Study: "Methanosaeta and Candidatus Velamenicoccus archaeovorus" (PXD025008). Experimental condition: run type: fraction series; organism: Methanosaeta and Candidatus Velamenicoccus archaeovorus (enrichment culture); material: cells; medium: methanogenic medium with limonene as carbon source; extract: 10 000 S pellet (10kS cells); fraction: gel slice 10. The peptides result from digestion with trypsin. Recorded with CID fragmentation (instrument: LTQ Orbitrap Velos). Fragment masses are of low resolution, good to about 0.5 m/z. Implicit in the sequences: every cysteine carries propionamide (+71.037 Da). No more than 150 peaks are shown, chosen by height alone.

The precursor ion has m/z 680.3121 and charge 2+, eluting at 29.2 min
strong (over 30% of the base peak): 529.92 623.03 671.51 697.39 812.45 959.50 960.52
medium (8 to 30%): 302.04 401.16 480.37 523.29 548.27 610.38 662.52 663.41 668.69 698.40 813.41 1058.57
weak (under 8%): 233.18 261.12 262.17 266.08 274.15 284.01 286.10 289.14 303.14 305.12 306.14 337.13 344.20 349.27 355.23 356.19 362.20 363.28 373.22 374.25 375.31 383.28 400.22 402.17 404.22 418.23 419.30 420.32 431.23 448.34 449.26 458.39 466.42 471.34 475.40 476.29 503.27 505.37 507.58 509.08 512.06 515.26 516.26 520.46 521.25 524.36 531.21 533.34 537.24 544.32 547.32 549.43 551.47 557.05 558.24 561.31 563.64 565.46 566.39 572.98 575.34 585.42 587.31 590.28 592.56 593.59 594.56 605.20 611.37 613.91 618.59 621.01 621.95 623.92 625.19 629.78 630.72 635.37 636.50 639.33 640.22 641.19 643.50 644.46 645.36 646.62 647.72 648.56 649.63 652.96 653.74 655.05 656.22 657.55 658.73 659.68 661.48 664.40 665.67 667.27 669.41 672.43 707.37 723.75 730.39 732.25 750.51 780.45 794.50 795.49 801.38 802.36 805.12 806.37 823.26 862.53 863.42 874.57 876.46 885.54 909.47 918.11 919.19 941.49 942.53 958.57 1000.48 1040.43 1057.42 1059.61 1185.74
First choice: DGEVFDSSGYKR
How sure: 99%
Molecular formula: C58H86N16O22; Calculated mass: 1358.6103 Da; Precursor mass error: -0.4 ppm; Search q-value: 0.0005; Stretches of unproven order: G2-E3, Y10-R12
Fragment annotation: 274.15 a3, 302.04 b3, 401.16 b4, 402.17 b4 M+1, 466.42 y3, 480.37 y8(2+), 523.29 y4, 524.36 y4 M+1, 529.92 y9(2+), 548.27 b5, 549.43 b5 M+1, 610.38 y5, 611.37 y5 M+1, 623.03 y11(2+), 645.36 b6-H2O, 671.51 parent-H2O(2+), 697.39 y6, 698.40 y6 M+1, 795.49 y7-NH3, 812.45 y7, 813.41 y7 M+1, 941.49 y8-H2O, 959.50 y8, 960.52 y8 M+1, 1058.57 y9, 1059.61 y9 M+1